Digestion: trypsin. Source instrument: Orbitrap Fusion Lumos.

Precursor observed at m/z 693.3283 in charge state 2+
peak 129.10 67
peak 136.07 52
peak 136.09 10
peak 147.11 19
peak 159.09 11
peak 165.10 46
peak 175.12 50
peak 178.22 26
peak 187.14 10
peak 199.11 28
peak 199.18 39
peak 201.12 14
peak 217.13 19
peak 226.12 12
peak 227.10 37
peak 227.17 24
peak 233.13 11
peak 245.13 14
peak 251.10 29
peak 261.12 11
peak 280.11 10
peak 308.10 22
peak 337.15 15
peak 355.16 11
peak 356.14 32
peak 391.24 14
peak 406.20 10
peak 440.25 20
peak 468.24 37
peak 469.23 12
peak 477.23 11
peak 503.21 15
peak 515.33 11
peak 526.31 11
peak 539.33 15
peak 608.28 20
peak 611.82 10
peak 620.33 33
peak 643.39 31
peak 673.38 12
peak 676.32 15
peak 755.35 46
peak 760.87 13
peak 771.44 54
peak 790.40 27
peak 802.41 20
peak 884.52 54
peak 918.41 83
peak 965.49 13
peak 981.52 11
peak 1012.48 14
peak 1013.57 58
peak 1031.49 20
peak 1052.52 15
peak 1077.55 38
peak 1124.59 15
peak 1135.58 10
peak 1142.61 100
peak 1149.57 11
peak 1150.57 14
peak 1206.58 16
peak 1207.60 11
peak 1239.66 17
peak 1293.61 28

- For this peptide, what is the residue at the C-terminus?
  The residue is arginine (R).

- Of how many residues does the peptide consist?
  12 amino acid residues.

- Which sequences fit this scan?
  (pyro)-QDKIYFMAGSSR (0.99)

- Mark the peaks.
  y1 (175.12) | y4 (406.20) | y5 (477.23) | y6 (608.28) | y7 (755.35) | y8 (918.41) | y9 (1031.49) | b3 (355.16) | b4 (468.24) | y2-NH3 (245.13) | b3-H2O (337.15) | a4 (440.25) | imm(Y) (136.07)
Probable second peptide in the scan: FPEEIQQQIVR (2+, m/z 693.87): b4 (503.21) | y4 (515.33) | y5 (643.39) | y6 (771.44) | y7 (884.52) | y8 (1013.57) | y9 (1142.61) | y10 (1239.66)